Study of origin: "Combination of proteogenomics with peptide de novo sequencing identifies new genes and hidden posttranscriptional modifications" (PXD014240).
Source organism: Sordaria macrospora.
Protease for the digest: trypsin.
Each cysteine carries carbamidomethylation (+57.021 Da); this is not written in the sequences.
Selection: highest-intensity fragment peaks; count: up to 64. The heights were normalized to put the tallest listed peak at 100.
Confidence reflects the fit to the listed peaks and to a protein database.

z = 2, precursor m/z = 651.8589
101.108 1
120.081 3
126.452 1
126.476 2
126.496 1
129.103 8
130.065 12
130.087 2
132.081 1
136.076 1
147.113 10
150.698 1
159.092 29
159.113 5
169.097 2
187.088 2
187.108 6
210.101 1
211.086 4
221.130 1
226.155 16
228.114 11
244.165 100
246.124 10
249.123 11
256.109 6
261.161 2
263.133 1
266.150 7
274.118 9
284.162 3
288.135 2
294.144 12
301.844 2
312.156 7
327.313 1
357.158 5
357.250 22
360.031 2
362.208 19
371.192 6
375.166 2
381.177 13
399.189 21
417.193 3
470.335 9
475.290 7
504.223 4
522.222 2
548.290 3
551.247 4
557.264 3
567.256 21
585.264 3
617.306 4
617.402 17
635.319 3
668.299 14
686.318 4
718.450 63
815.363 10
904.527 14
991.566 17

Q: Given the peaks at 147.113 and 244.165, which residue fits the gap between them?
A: The difference is 97.052, which corresponds to proline (P), residue mass 97.053.

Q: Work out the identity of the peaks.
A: 147.113 y1+ +K, 244.165 y2+ +P, 357.250 y3+ +L, 470.335 y4+ +L, 617.402 y5+ +F, 718.450 y6+ +T, 904.527 y7+ +W, 991.566 y8+ +S, 312.156 b3+ +[Gln->pyro-Glu]-QTV, 399.189 b4+ +S, 585.264 b5+ +W, 686.318 b6+ +T, 129.103 y1-H2O+, 130.087 y1-NH3+, 226.155 y2-H2O+, 294.144 b3-H2O+, 381.177 b4-H2O+, 567.256 b5-H2O+, 668.299 b6-H2O+, 284.162 a3+, 371.192 a4+, 159.113 VS-CO internal, 169.097 VS-H2O internal, 187.108 VS internal, 221.130 TF-CO internal, 246.124 SW-CO internal, 249.123 TF internal, 256.109 SW-H2O internal, 261.161 FL internal, 274.118 SW internal, 288.135 WT internal, 357.158 SWT-H2O internal, 362.208 TFL internal, 375.166 SWT internal, 475.290 TFLL internal, 548.290 WTFL internal, 101.108 Imm-K, 120.081 Imm-F, 159.092 Imm-W

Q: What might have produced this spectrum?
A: [Gln->pyro-Glu]-QTVSWTFLLPK
Certainty: 0.99

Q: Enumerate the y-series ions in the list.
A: y1, y2, y3, y4, y5, y6, y7 and y8.